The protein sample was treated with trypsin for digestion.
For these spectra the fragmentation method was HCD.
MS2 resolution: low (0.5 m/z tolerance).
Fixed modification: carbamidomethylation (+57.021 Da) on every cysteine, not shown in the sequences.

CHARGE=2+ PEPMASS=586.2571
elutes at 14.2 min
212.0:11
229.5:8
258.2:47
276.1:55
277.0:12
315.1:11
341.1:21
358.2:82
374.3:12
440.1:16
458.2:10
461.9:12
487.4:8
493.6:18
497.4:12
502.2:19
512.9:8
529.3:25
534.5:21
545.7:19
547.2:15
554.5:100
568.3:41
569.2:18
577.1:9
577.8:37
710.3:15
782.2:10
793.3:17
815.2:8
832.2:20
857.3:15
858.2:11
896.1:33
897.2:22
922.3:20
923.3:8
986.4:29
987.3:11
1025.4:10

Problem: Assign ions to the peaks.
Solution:
- y2+, 276.1
- y4+, 547.2
- y5+, 710.3
- y6+, 857.3
- y7+, 986.4
- y7++, 493.6
- b3+, 315.1
- b8+, 1025.4
- y4-H2O+ or y8++, 529.3
- precursor-H2O++, 577.1
- y6+ iso1, 858.2
- y7+ iso1, 987.3

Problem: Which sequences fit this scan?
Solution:
1. NAEM(+15.99)YRDEK 0.99

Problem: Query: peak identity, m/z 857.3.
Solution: Assignment for m/z 857.3: y6+, i.e. the last 6 residues (MYRDEK), charge 1+.

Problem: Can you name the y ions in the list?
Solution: y2, y4, y5, y6 and y7.

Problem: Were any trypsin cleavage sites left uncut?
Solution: Missed cleavage count: 1; located after R6.